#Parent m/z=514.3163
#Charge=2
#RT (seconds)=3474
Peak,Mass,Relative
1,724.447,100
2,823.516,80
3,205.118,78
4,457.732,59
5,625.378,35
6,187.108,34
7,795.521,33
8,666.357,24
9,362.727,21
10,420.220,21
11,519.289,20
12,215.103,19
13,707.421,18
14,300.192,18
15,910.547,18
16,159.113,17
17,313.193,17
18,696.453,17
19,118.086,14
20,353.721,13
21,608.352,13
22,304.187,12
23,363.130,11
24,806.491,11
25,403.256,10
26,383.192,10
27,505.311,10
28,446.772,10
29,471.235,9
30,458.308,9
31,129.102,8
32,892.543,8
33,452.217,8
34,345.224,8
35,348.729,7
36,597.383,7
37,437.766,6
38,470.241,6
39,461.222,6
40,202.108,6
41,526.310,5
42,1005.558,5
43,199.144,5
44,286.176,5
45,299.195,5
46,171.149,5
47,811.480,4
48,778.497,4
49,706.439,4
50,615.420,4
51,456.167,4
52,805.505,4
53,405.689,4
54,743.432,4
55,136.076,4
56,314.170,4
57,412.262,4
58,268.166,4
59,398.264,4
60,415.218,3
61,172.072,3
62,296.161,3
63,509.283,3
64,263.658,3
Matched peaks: 118.086 = y1 +V, 205.118 = y2 +S, 304.187 = y3 +V, 403.256 = y4 +V, 526.310 = b4, 263.658 = b4++, 625.378 = b5 +V, 313.193 = b5++, 724.447 = b6 +V, 362.727 = b6++, 823.516 = b7 +V, 412.262 = b7++, 910.547 = b8 +S, 187.108 = y2-H2O, 286.176 = y3-H2O, 509.283 = b4-NH3, 608.352 = b5-NH3, 706.439 = b6-H2O, 707.421 = b6-NH3, 353.721 = b6-H2O++, 805.505 = b7-H2O, 806.491 = b7-NH3, 892.543 = b8-H2O, 446.772 = b8-H2O++, 597.383 = a5, 696.453 = a6, 795.521 = a7, 505.311 = parent-H2O++, 171.149 = int VV-CO, 199.144 = int VV
ID: QQRLVVVSV
Match confidence: 99%
Modified residues: none
Formula: C45H82N14O13
Calculated mass: 1026.6186 Da
Bonds covered: 5 of 8
Protein match: Cytosolic iron-sulfur assembly component 3 (CIAO3, Q9H6Q4)
Location: 108-116
Neutral mass: 1026.618 Da

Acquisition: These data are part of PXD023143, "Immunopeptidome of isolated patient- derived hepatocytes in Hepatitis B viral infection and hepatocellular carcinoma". Derived from Homo sapiens. Digestion: none; peptides measured without protease treatment. How were the spectra acquired? On Orbitrap Fusion Lumos, using HCD.